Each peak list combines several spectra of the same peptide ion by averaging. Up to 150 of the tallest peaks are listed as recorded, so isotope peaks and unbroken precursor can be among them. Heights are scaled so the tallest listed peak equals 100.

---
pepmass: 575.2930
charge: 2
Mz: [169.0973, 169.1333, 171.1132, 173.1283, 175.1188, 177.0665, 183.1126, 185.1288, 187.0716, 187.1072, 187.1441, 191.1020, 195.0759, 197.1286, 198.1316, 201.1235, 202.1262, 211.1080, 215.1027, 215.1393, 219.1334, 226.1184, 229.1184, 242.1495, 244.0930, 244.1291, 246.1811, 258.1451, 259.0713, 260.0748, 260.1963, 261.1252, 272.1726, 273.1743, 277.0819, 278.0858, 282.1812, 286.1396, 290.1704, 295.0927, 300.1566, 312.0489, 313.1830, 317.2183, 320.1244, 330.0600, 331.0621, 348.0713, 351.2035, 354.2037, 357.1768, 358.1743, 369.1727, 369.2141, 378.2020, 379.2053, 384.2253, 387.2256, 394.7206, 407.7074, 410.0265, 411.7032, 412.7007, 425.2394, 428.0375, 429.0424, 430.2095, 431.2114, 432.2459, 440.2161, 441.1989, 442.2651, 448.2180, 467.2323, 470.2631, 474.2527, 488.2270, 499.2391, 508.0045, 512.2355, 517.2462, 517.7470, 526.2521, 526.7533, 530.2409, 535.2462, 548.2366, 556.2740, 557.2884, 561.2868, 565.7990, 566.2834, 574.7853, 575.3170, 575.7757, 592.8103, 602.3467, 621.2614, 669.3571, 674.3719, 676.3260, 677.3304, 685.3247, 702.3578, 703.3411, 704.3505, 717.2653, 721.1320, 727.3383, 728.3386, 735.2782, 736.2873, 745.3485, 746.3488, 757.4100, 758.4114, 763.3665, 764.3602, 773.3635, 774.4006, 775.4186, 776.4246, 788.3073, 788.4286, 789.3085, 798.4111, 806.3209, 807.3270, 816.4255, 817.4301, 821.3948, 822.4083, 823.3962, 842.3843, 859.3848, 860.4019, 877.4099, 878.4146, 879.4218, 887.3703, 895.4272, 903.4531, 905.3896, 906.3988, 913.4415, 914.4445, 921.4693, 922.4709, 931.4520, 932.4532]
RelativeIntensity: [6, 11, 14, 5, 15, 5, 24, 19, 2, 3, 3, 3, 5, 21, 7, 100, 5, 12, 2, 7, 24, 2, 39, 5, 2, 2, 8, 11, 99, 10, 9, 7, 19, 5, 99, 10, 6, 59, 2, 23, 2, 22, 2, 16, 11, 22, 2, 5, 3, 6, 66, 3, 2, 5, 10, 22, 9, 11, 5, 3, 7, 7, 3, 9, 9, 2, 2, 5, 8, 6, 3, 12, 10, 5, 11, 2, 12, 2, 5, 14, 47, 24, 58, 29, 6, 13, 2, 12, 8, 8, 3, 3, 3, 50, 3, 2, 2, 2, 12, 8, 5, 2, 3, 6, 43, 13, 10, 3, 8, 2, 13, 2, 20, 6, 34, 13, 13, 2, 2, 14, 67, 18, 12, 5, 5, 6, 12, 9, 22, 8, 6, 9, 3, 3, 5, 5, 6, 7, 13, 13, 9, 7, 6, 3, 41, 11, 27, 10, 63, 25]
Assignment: EVFGDKSPAIS (0.99)
Chemical formula: C51H80N12O18; Cleavages seen: 7 of 10; From protein: 3-oxoacyl-[acyl-carrier-protein] synthase 1 (fabB, P0A953); Protein's organism: Escherichia coli; Order not fixed by the main ion series: E1-V2, G4-D5, I10-S11
Peak annotations:
* 201.1235 = a2
* 202.1262 = a2 iso1
* 211.1080 = b2-H2O
* 219.1334 = y2
* 229.1184 = b2
* 282.1812 = internal PAI
* 290.1704 = y3
* 313.1830 = internal KSP
* 320.1244 = internal FGD
* 358.1743 = b3-H2O
* 369.2141 = y4-H2O
* 384.2253 = internal KSPA
* 387.2256 = y4
* 448.2180 = internal FGDK
* 474.2527 = y5
* 548.2366 = b5
* 566.2834 = p-H2O^2+
* 602.3467 = y6
* 676.3260 = b6
* 677.3304 = b6 iso1
* 745.3485 = b7-H2O
* 746.3488 = b7-H2O iso1
* 763.3665 = b7
* 764.3602 = b7 iso1
* 774.4006 = y8
* 860.4019 = b8
* 903.4531 = y9-H2O
* 913.4415 = b9-H2O
* 914.4445 = b9-H2O iso1
* 921.4693 = y9
* 922.4709 = y9 iso1
* 931.4520 = b9
* 932.4532 = b9 iso1

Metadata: The specimen is from Escherichia coli. MS/MS fragmentation: HCD.